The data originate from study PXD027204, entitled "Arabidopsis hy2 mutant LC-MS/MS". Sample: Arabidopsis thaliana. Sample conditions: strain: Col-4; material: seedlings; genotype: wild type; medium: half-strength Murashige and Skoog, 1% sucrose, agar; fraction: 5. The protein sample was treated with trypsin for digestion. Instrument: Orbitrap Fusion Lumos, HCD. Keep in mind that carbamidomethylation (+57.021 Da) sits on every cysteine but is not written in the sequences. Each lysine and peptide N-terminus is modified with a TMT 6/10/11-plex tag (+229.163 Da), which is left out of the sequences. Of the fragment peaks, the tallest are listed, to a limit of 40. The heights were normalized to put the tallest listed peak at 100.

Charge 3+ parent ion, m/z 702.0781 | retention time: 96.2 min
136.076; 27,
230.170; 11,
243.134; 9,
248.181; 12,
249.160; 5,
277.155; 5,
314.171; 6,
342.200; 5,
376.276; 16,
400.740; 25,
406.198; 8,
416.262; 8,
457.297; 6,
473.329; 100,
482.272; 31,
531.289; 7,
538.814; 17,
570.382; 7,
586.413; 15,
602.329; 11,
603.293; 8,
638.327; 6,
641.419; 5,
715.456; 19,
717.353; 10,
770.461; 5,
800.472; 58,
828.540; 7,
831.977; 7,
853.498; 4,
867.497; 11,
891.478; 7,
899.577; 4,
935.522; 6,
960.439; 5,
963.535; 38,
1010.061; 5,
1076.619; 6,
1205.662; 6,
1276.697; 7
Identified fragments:
m/z 136.076: imm(Y)
m/z 230.170: cleaved tag
m/z 243.134: int. IE
m/z 249.160: int. YI-28
m/z 277.155: int. YI
m/z 314.171: int. IEA
m/z 376.276: y1
m/z 406.198: int. YIE
m/z 473.329: y2
m/z 586.413: y3
m/z 602.329: b4
m/z 715.456: y4
m/z 800.472: b6
m/z 828.540: y5
m/z 899.577: y6
m/z 963.535: b7
m/z 1076.619: b8
m/z 1205.662: b9
m/z 1276.697: b10
First choice: TSPSVVYIEAIELPK
Probability correct: 90%
Competing matches: none close
Chemical formula: C92[13C]8H164N18[15N]2O28
Theoretical neutral mass: 2103.2233 Da
Precursor mass error: -5.1 ppm
Bond coverage: 10 of 14
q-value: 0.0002
Measured neutral mass: 2103.212 Da
Order not shown by the fragments: T1-S4